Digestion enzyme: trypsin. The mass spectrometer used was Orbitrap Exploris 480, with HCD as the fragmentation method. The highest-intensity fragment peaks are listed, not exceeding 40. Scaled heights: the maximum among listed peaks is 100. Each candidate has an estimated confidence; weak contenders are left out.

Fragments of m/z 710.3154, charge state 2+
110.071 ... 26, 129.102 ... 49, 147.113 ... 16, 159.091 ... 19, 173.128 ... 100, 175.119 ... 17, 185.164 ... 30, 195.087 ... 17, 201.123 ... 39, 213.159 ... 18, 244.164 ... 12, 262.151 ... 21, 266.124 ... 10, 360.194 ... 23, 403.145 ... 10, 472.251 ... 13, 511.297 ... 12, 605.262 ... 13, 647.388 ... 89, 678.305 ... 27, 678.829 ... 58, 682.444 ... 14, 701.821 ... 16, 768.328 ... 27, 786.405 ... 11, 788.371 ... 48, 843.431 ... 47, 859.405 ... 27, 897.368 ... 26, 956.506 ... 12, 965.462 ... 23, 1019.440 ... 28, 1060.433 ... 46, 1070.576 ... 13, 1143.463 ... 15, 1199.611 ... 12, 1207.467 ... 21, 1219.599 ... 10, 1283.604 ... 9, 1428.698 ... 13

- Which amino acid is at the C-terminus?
  Residue: arginine (R).

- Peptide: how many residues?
  12 amino acid residues.

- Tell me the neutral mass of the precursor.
  Neutral mass = 2 × (m/z − 1.00728) = 1418.616 Da.

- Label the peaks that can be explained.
  175.119 y1; 262.151 y2; 605.262 y6; 768.328 y7; 897.368 y8; 1060.433 y9; 1207.467 y10; 213.159 b2; 360.194 b3; 1143.463 y10-CH4SO; 185.164 a2

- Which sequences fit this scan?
  1. VIM[+15.9949]YEYNGGDSR | 0.99
Looks chimeric with: TVTGEDVTQENLGGASVHSTK (3+), giving 147.113 y1; 201.123 b2; 472.251 y4; 786.405 y8; 843.431 y9; 1428.698 y14